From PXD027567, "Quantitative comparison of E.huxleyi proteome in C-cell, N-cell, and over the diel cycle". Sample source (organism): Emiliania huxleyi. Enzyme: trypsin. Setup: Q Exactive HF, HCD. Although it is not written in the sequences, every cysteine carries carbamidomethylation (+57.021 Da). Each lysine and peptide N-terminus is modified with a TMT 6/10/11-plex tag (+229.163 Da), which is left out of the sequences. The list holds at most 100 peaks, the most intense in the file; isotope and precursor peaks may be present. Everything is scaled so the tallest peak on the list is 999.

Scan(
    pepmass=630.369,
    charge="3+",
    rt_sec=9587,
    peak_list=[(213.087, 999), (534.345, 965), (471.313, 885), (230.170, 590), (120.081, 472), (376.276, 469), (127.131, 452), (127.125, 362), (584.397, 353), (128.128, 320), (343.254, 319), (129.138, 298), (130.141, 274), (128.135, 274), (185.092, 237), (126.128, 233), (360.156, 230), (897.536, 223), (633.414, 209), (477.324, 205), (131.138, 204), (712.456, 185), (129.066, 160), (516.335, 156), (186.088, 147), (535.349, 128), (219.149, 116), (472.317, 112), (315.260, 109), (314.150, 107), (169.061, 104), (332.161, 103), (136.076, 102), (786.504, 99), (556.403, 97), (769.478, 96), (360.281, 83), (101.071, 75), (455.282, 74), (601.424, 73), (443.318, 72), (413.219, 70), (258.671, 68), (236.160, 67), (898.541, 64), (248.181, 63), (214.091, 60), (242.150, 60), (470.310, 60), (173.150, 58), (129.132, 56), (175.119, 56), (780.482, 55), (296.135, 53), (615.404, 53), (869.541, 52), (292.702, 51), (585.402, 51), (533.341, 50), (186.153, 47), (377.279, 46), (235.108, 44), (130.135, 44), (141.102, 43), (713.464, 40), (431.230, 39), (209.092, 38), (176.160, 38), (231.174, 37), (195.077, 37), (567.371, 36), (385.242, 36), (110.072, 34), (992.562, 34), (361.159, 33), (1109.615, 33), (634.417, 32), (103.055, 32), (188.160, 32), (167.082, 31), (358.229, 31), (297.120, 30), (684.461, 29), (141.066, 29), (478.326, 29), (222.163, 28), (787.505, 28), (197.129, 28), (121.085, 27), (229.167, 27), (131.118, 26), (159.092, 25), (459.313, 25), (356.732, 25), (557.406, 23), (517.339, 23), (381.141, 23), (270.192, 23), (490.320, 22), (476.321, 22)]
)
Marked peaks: y1 (376.276), y2 (477.324), y3 (534.345), y4 (633.414), y5 (780.482), y7 (992.562), b1 (343.254), b2 (471.313), b3 (584.397), b4 (712.456), b5 (769.478), b6 (897.536), b8 (1109.615), y2-H2O (459.313), y3-H2O (516.335), y3-H2O++ (258.671), y4-H2O (615.404), b3-NH3 (567.371), a1 (315.260), a2 (443.318), a3 (556.403), a4 (684.461), a6 (869.541), int(PD-CO) (185.092), int(QG) (186.088), int(PD) (213.087), int(QL) (242.150), int(PDF) (360.156), immonium Q (101.071), immonium F (120.081), tag ion (230.170), tag reporter (126.128), tag reporter (127.125), tag reporter (127.131), tag reporter (128.128), tag reporter (128.135), tag reporter (129.132), tag reporter (129.138), tag reporter (130.135), tag reporter (130.141), tag reporter (131.138), immonium F iso1 (121.085), int(PD) iso1 (214.091), tag ion iso1 (231.174), int(PDF) iso1 (361.159), y1 iso1 (377.279), b2 iso1 (472.317), y2 iso1 (478.326), y3-H2O iso1 (517.339), y3 iso1 (535.349), a3 iso1 (557.406), b3 iso1 (585.402), y4 iso1 (634.417), b4 iso1 (713.464), b6 iso1 (898.541)
Best candidate: LQLQGQPDFVGTK
Estimated confidence: near certain
Mods: only the fixed ones
Molecular formula: C80[13C]8H143N19[15N]2O24
Calculated monoisotopic mass: 1888.0824 Da
Intensity explained: 82%
Backbone bonds with an ion: 11 of 12
Taxon: Emiliania huxleyi
Observed mass: 1888.085 Da